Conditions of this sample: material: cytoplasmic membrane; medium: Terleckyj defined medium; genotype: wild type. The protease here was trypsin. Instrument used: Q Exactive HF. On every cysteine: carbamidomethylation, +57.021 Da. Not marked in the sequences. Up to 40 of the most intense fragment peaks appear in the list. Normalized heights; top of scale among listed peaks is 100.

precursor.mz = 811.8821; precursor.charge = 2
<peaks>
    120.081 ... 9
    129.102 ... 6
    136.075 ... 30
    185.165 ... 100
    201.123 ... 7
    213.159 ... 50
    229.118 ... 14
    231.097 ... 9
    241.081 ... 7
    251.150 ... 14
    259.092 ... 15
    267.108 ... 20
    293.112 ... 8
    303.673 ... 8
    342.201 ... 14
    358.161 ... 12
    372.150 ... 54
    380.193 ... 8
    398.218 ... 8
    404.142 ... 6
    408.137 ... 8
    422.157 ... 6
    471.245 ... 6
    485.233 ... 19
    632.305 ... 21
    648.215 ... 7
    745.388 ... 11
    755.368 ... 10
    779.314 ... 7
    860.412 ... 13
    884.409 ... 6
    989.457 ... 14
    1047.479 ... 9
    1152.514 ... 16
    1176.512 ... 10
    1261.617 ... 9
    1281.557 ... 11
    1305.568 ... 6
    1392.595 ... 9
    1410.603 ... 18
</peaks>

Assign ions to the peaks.
120.081 imm. F, 136.075 imm. Y, 185.165 a2, 201.123 internal VE-CO, 213.159 b2, 229.118 internal VE, 231.097 internal EE-CO, 241.081 internal EE-H2O, 251.150 internal LH, 259.092 internal EE, 267.108 internal HE, 293.112 internal EY, 342.201 b3, 358.161 internal VEE, 372.150 y3, 380.193 internal LHE, 398.218 internal FLH, 404.142 internal EEY-H2O, 408.137 internal YED, 422.157 internal EEY, 471.245 b4, 485.233 y4, 632.305 y5, 745.388 y6, 860.412 y7, 989.457 y8, 1152.514 y9, 1281.557 y10, 1392.595 y11-H2O, 1410.603 y11

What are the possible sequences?
IVEEYEDLFLHES (prob. 99%)